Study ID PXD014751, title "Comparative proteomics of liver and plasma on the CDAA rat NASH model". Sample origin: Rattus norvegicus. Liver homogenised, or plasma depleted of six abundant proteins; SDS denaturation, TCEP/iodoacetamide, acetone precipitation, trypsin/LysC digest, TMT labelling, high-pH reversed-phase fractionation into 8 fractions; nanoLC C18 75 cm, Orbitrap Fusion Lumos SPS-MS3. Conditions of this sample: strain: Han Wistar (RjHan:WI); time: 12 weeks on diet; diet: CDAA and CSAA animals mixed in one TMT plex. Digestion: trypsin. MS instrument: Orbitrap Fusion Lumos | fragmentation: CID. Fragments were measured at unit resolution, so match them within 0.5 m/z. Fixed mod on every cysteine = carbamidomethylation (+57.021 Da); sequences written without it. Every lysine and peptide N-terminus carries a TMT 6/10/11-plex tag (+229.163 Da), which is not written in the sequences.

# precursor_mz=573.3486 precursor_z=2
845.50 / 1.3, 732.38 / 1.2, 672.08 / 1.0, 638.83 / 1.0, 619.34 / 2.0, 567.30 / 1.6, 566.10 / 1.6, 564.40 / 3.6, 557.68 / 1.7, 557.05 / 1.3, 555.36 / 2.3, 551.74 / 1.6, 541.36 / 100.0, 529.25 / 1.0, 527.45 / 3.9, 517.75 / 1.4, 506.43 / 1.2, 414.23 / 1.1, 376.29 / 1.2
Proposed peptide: ALLPSM[Oxidation]LR
Probability: 0.90
Calculated mass: 1144.6841 Da
Cleavages seen: 1 of 7
Protein match: 17-beta-hydroxysteroid dehydrogenase 13 (Hsd17b13, Q5M875)
Residues: 154-161
Protein's organism: Rattus norvegicus
Ions assigned: b3 at 527.45, parent-H2O++ at 564.40, y5 at 619.34